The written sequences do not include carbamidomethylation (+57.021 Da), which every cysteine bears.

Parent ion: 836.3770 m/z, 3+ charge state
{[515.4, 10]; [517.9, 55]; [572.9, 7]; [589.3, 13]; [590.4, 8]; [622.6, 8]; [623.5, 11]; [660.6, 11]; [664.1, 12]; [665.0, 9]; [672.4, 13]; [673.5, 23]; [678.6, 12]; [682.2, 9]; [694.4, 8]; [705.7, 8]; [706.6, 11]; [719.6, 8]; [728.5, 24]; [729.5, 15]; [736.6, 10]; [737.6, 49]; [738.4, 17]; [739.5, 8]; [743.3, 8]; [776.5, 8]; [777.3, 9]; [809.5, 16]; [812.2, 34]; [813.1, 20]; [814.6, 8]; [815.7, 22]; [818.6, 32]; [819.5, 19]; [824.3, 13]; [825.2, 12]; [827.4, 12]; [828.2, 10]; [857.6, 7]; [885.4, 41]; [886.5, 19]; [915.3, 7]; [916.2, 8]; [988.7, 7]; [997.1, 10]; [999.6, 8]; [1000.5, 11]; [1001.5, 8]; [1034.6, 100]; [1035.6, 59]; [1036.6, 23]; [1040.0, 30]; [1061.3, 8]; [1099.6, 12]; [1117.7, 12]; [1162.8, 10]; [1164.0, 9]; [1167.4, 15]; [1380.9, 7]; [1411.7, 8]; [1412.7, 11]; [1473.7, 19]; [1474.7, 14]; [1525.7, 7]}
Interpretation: NGHNEADFPDFTQPQMYQIVR (confidence 90%)
Molecular formula: C110H159N31O35S; Mass error: -9.7 ppm; Cleavages seen: 10 of 20; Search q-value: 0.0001; From protein: 2-oxoglutarate dehydrogenase subunit, putative (Tb11.47.0004, Q387A7); Position in protein: 484-504; Order not shown by the fragments: N1-F8, D10-T12, P14-Q15
Peak identities:
mz,ion
515.4,y_4
517.9,y_8++
673.5,b_12++
678.6,y_5
728.5,b_13-H2O++
737.6,b_13++
809.5,y_6
812.2,y_13++
885.4,b_8
886.5,b_8 isotope
915.3,b_16++
997.1,b_17++
1034.6,y_8
1035.6,y_8 isotope
1061.3,b_18++
1117.7,b_19++
1162.8,y_9
1167.4,b_20++
1473.7,b_13
1474.7,b_13 isotope
1525.7,y_12

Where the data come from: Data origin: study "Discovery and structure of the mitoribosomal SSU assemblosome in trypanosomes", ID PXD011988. The sample under study is from Trypanosoma brucei brucei TREU927. Affinity-purified small subunit assembly intermediate of the Trypanosoma brucei mitochondrial ribosome was analysed by LC-MS/MS to inventory mitoribosomal proteins and maturation factors. The inventory supported a cryo-EM structure. No comparison groups are designed. The sample: strain: TREU927; material: affinity-purified mitoribosomal small subunit assembly intermediate. The enzyme used for digestion was trypsin. Data were collected on LTQ Orbitrap Elite. Fragment m/z values are accurate only to about 0.5.